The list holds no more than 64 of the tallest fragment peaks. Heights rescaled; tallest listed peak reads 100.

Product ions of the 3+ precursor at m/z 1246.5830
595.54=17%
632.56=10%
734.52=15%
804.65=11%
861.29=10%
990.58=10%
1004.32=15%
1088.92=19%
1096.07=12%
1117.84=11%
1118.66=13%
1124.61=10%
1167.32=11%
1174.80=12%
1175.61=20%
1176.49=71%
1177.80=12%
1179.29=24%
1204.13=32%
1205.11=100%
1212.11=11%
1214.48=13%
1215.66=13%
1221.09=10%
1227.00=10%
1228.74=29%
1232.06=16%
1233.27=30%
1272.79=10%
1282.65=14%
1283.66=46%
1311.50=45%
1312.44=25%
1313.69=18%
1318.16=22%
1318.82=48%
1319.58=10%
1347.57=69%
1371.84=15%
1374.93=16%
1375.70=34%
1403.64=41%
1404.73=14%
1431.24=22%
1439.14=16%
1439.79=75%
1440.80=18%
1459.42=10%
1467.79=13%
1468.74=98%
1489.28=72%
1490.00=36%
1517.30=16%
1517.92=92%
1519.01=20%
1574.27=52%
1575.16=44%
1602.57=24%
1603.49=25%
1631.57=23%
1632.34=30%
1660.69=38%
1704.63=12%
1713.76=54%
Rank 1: (+57.02)-AGQYDGLVELATIC(+57.02)ALC(+57.02)NDSSLDFNETKGVYEK
Match probability: 20%
Close rivals: AGQYDGLVE(+57.02)LATIC(+57.02)ALC(+57.02)NDSSLDFNETKGVYEK - 5%
Measured neutral mass: 3736.727 Da
Annotated peaks (first sequence): 595.54 y5+, 861.29 b8+, 990.58 b9+, 1004.32 b18++, 1175.61 y20++, 1204.13 y32+++, 1205.11 b22++, 1214.48 y10+, 1232.06 y21++, 1282.65 y22++, 1318.16 y23++, 1374.93 y24++, 1439.14 y25++, 1631.57 y29++

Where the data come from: Sample origin: Mus musculus. Digestion was done with trypsin. Peptides were fragmented with CID and the spectra were recorded on LTQ Orbitrap Elite. Fragment m/z values are accurate only to about 0.5.